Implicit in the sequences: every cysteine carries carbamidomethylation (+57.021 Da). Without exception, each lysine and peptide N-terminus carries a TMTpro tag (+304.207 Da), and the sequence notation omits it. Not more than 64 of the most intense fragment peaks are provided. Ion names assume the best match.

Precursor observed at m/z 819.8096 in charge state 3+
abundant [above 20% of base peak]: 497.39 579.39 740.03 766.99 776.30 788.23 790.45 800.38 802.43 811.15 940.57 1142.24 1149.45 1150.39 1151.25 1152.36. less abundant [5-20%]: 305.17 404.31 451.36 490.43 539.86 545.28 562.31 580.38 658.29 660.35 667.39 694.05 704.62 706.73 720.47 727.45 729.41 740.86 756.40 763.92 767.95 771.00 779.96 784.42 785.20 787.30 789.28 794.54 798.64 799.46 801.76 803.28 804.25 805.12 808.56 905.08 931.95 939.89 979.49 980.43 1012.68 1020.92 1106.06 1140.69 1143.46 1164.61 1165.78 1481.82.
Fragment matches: 740.03: y9^2 or b7^2 | 579.39: y2 | 562.31: y2-NH3 | 451.36: y1 | 490.43: b3^2 or y5^2 | 939.89: b10^2 | 1020.92: y11^2 | 979.49: y5
Peptide: IKELEQEREDQK (highly likely)
Modifications: only the fixed ones
Formula: C88[13C]21H184N22[15N]6O34
Precursor error: +0.5 ppm
Intensity explained: 10%
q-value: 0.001
From protein: Survival of motor neuron-related-splicing factor 30 (SMNDC1, O75940)
Location: 164-175
Observed mass: 2456.407 Da
Order not shown by the fragments: K2-E7, R8-D10

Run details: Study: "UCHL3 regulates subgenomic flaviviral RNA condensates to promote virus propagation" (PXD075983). Species sampled: Homo sapiens. Enzyme: trypsin. The instrument was Q Exactive HF, and the fragmentation method was CID. Fragment masses are of low resolution, good to about 0.5 m/z.